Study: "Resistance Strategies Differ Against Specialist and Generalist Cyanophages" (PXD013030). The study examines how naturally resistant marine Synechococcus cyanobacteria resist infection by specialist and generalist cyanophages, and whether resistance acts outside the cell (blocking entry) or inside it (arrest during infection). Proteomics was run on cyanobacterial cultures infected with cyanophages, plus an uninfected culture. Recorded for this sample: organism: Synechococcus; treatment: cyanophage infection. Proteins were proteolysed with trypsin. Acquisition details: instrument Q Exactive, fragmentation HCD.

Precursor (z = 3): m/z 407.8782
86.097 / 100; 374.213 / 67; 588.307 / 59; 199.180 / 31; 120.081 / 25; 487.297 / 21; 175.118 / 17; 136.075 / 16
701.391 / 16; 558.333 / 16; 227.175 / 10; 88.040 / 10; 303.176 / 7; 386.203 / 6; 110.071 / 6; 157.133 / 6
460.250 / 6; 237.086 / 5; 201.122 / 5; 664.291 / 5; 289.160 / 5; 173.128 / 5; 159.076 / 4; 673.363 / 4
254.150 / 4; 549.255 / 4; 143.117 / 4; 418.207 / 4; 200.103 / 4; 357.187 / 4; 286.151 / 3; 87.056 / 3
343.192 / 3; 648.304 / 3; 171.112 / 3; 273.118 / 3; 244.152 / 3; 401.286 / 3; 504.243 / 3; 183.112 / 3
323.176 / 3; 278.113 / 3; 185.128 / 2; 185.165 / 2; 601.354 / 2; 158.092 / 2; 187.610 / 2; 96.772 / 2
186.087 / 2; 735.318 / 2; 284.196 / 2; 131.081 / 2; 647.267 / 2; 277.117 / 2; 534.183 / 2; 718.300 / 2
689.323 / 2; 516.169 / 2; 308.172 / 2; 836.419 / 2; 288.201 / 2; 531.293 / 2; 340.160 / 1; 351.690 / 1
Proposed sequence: LSANYDAIAQR, secure
Modifications: none
Chemical formula: C52H84N16O18
Theoretical neutral mass: 1220.6149 Da
Precursor mass error: -1.8 ppm
Bond coverage: 8 of 10
Measured neutral mass: 1220.613 Da
Order not fixed by the main ion series: L1-S2, A3-N4
Fragment annotation: 175.12 (y1), 303.18 (y2), 374.21 (y3), 187.61 (y3²⁺), 487.30 (y4), 244.15 (y4²⁺), 558.33 (y5), 673.36 (y6), 836.42 (y7), 201.12 (b2), 386.20 (b4), 664.29 (b6), 158.09 (y1-NH3), 286.15 (y2-NH3), 357.19 (y3-NH3), 183.11 (b2-H2O), 254.15 (b3-H2O), 647.27 (b6-NH3), 718.30 (b7-NH3), 173.13 (a2), 131.08 (internal SA-CO), 157.13 (internal AI-CO), 159.08 (internal SA), 185.13 (internal AI), 186.09 (internal AN), 200.10 (internal AQ), 273.12 (internal SAN), 278.11 (internal NY), 86.10 (imm L/I), 87.06 (imm N), 88.04 (imm D), 136.08 (imm Y)